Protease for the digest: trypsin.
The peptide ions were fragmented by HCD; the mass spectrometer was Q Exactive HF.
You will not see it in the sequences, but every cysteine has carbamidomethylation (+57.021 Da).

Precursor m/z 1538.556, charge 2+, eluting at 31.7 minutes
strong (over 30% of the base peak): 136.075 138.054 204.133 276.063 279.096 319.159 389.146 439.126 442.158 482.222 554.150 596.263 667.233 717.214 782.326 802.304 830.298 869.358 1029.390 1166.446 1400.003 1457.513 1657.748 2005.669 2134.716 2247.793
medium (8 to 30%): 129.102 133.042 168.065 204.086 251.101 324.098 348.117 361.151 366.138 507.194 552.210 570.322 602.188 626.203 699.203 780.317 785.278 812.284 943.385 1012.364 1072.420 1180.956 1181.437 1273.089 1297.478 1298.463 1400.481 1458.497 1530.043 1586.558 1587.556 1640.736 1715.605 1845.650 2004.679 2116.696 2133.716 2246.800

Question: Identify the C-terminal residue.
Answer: K = lysine.

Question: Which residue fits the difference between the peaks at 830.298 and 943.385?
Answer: The gap equals 113.087 and corresponds to leucine or isoleucine (L/I), which has a residue mass of 113.084.

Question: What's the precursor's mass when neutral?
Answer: 3075.097 Da, from (m/z − 1.00728) × 2.

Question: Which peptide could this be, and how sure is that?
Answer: YDYCDILECEEECMHCSGENYDGK (confidence 0.99)

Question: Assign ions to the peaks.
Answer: 439.126 [internal DYC] | 717.214 [b5] | 136.075 [Imm-Y] | 1029.390 [y9] | 204.133 [y2] | 1166.446 [y10] | 869.358 [y8] | 830.298 [b6] | 319.159 [y3] | 276.063 [internal CD] | 782.326 [y7] | 596.263 [y5] | 279.096 [b2] | 554.150 [internal DYCD] | 2005.669 [y16 iso1] | 482.222 [y4] | 2134.716 [y17 iso1] | 389.146 [internal CDI] | 1457.513 [y12] | 2247.793 [y18 iso1] | 802.304 [a6] | 442.158 [b3] | 2004.679 [y16] | 1587.556 [y13 iso1] | 1530.043 [precursor-17^2] | 552.210 [internal YCDI] | 1586.558 [y13] | 2133.716 [y17] | 324.098 [internal YC] | 1297.478 [y11] | 943.385 [b7] | 2116.696 [y17-17] | 129.102 [y1-18] | 699.203 [b5-18] | 1715.605 [y14] | 2246.800 [y18] | 602.188 [b4] | 133.042 [Imm-C(cam)] | 1012.364 [y9-17] | 1072.420 [b8] | 812.284 [b6-18] | 251.101 [a2]

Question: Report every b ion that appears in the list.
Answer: b2, b3, b4, b5, b6, b7 and b8.

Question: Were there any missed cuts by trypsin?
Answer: None.

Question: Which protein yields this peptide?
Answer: Plasminogen (PLG, P00747), residues 173 to 196.

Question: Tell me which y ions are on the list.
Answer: y2, y3, y4, y5, y7, y8, y9, y10, y11, y12, y13, y14, y16, y17 and y18.